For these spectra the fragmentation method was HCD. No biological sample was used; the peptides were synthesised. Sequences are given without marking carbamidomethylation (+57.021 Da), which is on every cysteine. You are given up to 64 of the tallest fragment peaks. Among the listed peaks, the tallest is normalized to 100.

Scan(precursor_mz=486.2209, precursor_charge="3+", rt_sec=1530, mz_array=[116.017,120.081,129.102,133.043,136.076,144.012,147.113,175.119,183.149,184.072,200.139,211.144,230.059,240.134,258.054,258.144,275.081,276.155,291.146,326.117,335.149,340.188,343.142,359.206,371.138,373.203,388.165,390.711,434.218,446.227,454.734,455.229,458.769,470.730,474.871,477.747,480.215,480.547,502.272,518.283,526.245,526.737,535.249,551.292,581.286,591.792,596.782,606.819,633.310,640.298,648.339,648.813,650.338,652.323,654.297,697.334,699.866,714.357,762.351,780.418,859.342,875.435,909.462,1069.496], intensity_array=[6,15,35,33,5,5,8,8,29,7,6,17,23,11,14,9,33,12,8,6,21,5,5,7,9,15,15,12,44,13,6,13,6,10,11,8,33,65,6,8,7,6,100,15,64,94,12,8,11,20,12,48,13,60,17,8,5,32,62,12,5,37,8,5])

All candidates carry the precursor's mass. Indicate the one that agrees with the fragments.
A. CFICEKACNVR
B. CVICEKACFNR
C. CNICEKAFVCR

Answer: C
Matching b and y ions: 2 for A, 2 for B and 15 for C.

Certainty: 99%
Peaks accounted for: 120.081: Imm-F, 133.043: a1, 175.119: y1, 200.139: internal KA, 240.134: internal EK-H2O, 258.054: b2-NH3, 258.144: internal EK, 275.081: b2, 291.146: y4++, 335.149: y2, 371.138: b3-NH3, 388.165: b3, 390.711: y6++, 434.218: y3, 446.227: y7-H2O++, 480.215: prec-H2O+++, 480.547: prec-NH3+++, 526.245: y8-H2O++, 526.737: y8-NH3++, 535.249: y8++, 581.286: y4, 591.792: y9++, 640.298: y10-NH3++, 648.813: y10++, 652.323: y5, 780.418: y6, 859.342: b7-NH3, 909.462: y7, 1069.496: y8